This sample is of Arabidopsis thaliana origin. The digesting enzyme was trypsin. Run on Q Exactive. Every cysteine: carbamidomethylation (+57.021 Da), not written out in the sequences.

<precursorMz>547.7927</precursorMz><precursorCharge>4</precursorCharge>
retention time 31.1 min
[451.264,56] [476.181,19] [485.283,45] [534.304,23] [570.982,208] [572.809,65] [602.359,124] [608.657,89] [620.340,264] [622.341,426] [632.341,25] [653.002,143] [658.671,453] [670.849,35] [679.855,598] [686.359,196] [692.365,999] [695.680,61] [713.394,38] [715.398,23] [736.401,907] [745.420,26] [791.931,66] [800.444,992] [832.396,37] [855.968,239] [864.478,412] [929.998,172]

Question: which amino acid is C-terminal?
Arginine (R)

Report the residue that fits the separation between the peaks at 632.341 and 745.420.
Taking the difference yields 113.079, in agreement with leucine or isoleucine (L/I), residue mass 113.084.

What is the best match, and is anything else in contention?
- ITDMQKIDVNERITNLER, 99%

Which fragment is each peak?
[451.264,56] [y7²⁺] [476.181,19] [int TDMQ] [485.283,45] [int RITN] [534.304,23] [unknown] [570.982,208] [unknown] [572.809,65] [y9²⁺] [602.359,124] [unknown] [608.657,89] [unknown] [620.340,264] [y15³⁺] [622.341,426] [y10²⁺] [632.341,25] [y5] [653.002,143] [unknown] [658.671,453] [y16³⁺] [670.849,35] [y11-H2O²⁺] [679.855,598] [y11²⁺] [686.359,196] [unknown] [692.365,999] [y17³⁺] [695.680,61] [unknown] [713.394,38] [unknown] [715.398,23] [unknown] [736.401,907] [y12²⁺] [745.420,26] [y6] [791.931,66] [y13-NH3²⁺] [800.444,992] [y13²⁺] [832.396,37] [unknown] [855.968,239] [y14-NH3²⁺] [864.478,412] [y14²⁺] [929.998,172] [y15²⁺]

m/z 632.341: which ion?
m/z 632.341 is identified as y5, representing the last 5 residues (TNLER), charge 1+.

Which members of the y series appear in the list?
y5, y6, y7, y9, y10, y11, y12, y13, y14, y15, y16 and y17.